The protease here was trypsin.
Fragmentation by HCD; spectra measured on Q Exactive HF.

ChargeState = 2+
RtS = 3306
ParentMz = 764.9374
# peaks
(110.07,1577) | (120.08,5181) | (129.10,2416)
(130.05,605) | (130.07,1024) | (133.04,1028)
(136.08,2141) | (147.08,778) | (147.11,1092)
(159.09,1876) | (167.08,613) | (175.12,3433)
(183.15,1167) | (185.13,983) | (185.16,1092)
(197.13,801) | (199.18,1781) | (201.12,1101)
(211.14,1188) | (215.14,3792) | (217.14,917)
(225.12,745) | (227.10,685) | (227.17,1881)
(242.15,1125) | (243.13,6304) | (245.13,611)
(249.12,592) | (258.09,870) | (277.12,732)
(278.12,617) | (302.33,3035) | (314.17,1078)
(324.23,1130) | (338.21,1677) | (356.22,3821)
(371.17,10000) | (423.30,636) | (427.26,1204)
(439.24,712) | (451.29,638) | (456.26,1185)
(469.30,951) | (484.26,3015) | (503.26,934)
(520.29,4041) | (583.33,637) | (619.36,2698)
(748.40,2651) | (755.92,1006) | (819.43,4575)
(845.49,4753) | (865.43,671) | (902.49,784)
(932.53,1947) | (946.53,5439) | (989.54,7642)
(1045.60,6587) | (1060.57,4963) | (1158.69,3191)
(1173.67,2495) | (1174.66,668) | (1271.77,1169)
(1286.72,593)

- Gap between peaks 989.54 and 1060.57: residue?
  Observed 71.03, residue mass 71.04, matched to alanine (A).

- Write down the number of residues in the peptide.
  14 residues.

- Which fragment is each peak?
    120.08 Imm-F
  175.12 y1
  185.13 internal LA
  197.13 internal VP
  199.18 internal II-CO
  215.14 a2
  217.14 internal PF-CO
  225.12 b2-H2O
  227.17 internal II
  242.15 internal LAG
  243.13 b2
  245.13 internal PF
  249.12 internal FT
  314.17 internal LAE
  338.21 b3-H2O
  356.22 b3
  451.29 b4-H2O
  469.30 b4
  503.26 y4-NH3
  520.29 y4
  619.36 y5
  748.40 y6
  819.43 y7
  932.53 y8
  989.54 y9
  1060.57 y10
  1173.67 y11

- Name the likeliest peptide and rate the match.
  EIILAGLAEVPFTR (prob. 0.99)

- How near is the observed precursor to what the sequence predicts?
  m/z calculated: 764.9403. Resulting error: -3.8 ppm.

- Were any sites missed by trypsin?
  No site was missed.

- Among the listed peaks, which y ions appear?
  y1, y4, y5, y6, y7, y8, y9, y10 and y11.